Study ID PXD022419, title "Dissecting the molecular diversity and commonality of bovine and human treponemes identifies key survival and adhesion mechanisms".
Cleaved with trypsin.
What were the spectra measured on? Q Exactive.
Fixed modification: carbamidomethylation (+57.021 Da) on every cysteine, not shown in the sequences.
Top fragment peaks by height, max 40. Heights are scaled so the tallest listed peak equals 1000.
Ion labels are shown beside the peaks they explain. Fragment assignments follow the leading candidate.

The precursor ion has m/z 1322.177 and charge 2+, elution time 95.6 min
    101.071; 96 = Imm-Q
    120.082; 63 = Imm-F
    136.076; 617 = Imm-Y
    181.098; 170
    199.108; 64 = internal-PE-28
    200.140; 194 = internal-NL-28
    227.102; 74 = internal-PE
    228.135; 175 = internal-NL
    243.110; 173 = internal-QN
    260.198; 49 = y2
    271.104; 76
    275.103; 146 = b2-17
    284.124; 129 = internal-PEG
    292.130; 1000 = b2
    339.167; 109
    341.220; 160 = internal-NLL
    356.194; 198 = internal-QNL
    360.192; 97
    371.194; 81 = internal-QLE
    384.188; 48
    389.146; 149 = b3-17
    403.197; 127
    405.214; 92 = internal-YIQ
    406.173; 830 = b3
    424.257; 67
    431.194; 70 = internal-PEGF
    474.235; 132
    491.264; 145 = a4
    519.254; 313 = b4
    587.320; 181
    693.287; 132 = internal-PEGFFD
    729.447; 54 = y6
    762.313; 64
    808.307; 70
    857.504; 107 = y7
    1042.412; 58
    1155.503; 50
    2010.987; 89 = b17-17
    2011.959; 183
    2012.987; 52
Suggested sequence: YQNLLPEGFFDDAYIQLEQVLK (confidence 90%)
Modified residues: none; Formula: C124H183N27O37; Explained intensity: 78%; Neutral mass: 2642.339 Da